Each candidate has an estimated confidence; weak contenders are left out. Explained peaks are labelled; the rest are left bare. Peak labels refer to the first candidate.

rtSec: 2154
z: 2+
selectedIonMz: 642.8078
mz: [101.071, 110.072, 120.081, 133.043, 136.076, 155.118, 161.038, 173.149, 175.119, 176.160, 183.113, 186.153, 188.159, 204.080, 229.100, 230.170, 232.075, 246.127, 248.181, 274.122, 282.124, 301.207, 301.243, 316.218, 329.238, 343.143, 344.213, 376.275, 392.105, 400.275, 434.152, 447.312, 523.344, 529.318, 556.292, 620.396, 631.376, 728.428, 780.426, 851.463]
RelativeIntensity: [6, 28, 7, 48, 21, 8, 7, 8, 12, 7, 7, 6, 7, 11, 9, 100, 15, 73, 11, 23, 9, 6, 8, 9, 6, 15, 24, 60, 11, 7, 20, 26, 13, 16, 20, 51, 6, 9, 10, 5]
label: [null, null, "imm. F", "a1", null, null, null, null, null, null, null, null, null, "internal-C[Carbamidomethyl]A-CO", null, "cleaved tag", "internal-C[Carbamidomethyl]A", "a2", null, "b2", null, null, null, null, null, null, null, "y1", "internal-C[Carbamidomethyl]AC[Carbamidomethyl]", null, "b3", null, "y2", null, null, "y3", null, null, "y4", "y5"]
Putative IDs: {"C[Carbamidomethyl]LC[Carbamidomethyl]AC[Carbamidomethyl]PFK[TMT6plex]": "confident, 99%"}
Formula: C52[13C]4H90N13[15N]O14S3 | Calculated monoisotopic mass: 1283.6028 Da | Precursor error: -1.3 ppm | Explained intensity: 60% | Bond coverage: 6 of 7 | Measured neutral mass: 1283.601 Da | Stretches of unproven order: C1-L2

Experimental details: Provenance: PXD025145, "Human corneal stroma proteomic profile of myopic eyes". Sampled organism(s): Homo sapiens. Lenticule stroma pooled, SDT lysis, FASP trypsin digestion, TMT labelling (6 channels), high-pH reversed-phase fractionation; nano-LC C18, Q Exactive positive mode, data-dependent top-10 HCD. The sample: run type: fraction series; material: corneal stroma tissue (surgical lenticule); clinical group: myopia; tmt channels: low myopia (3 pools) and high myopia (3 pools); fraction: fraction 8. Digestion: trypsin. Fragmentation was carried out by HCD, with Q Exactive as the instrument.